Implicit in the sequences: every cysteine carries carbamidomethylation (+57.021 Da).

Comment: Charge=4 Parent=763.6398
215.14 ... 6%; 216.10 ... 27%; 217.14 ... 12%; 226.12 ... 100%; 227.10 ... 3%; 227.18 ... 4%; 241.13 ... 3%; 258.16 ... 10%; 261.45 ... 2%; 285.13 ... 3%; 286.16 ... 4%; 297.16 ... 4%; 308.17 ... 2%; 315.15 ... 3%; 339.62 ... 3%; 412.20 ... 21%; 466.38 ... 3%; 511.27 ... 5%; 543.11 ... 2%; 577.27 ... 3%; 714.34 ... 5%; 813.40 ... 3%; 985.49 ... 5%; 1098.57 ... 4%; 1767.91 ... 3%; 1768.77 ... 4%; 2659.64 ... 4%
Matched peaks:
216.10 b2
286.16 y2-H2O
297.16 int APQ
308.17 int GIH
412.20 int PQW
511.27 int PQWV
577.27 y4
714.34 y5
813.40 y6
985.49 y8
1098.57 y9
Top candidate: TNTGIHFCGGTLIAPQWVLTAVHCLER
Certainty: possible, 60%
Observed mass: 3050.530 Da

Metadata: Sample conditions: organism: Vibrio anguillarum. Protease for the digest: trypsin. Fragmentation by HCD; spectra measured on Q Exactive.